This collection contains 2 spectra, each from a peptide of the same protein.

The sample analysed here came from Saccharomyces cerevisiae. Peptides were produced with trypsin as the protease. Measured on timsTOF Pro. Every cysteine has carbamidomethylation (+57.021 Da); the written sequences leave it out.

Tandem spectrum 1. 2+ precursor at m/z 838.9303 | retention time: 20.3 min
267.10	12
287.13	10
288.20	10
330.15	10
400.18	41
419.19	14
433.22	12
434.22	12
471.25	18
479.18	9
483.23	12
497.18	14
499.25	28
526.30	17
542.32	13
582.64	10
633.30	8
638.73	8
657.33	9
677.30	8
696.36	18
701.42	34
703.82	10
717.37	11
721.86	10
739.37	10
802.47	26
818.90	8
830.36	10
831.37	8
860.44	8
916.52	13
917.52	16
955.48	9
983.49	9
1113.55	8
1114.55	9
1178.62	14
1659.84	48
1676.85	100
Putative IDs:
#1 DLGNVDFNTSNVLIR | 0.99
Fragment assignments: 1676.85 p, 400.18 b4, 701.42 y6, 499.25 b5, 802.47 y7, 696.36 y12^2, 1178.62 y10, 916.52 y8, 288.20 y2

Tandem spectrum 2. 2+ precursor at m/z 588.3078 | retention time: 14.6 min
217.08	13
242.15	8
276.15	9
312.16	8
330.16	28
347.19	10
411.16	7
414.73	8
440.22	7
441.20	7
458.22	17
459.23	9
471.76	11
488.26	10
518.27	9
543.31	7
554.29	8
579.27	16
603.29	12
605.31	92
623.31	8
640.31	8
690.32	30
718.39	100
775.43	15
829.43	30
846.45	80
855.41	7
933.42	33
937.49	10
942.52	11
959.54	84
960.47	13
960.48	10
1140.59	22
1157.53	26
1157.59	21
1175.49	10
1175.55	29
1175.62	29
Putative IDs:
#1 SELQLSEIEK | 0.99
Fragment assignments: 718.39 y6, 605.31 y5, 959.54 y8, 846.45 y7, 829.43 y7-17, 1175.62 p, 330.16 b3, 458.22 b4, 217.08 b2, 942.52 y8-17, 471.76 y8-17^2, 276.15 y2, 518.27 y4, 312.16 b3-18, 414.73 y7-18^2, 242.15 int(LQ), 441.20 b4-17, 440.22 b4-18

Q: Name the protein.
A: SAGA complex/NuA4 acetyltransferase complex subunit TRA1 (TRA1, P38811).